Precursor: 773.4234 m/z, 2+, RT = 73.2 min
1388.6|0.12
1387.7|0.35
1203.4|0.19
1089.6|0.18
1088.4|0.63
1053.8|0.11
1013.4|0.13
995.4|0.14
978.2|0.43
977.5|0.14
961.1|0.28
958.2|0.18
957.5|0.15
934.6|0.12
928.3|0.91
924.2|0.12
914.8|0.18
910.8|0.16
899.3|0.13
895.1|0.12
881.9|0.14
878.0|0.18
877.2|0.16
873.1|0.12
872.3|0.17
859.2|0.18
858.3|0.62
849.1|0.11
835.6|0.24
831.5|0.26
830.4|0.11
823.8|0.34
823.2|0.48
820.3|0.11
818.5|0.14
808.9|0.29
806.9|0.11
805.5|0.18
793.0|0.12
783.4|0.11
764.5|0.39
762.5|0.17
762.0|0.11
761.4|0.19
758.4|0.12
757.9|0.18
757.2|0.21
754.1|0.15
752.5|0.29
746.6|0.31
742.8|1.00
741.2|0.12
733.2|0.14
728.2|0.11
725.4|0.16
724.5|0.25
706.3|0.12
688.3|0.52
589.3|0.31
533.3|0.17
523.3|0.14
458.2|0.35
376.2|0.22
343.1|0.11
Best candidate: [TMT6plex]-LDMVPVEC[Carbamidomethyl]VVR
Confidence in the match: very high, 99%
Not ruled out: none
Modified residues: a TMT 6/10/11-plex tag on the N-terminus and carbamidomethylation on C8
Chemical formula: C64[13C]4H117N16[15N]O19S2
Calculated monoisotopic mass: 1544.8258 Da
Precursor error: +4.2 ppm
Bonds covered: 6 of 10
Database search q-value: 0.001
Source protein: Phosphoribosylaminoimidazole-succinocarboxamide synthase (purC, P0A7D9)
Protein positions: 84-94
Measured neutral mass: 1544.832 Da
Labelled peaks: b1 343.1, b2 458.2, y4 533.3, b3 589.3, b4 688.3, y6 761.4, precursor-H2O²⁺ 764.5, y7 858.3, y7+i 859.2, y8 957.5, b7-H2O 995.4, b7 1013.4, y9 1088.4, y9+i 1089.6, y10 1203.4

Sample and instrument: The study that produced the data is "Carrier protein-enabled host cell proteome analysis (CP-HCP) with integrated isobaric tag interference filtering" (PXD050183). The sample comes from Escherichia coli. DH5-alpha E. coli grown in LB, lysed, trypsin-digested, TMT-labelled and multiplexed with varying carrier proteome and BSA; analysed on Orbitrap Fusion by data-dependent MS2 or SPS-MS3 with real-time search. Sample details: strain: DH5-alpha; material: cell lysate digest; medium: LB broth. Digestion enzyme: trypsin. Peptides were fragmented with CID and the spectra were recorded on Orbitrap Fusion. Low-resolution MS/MS; allow 0.5 m/z on fragment masses.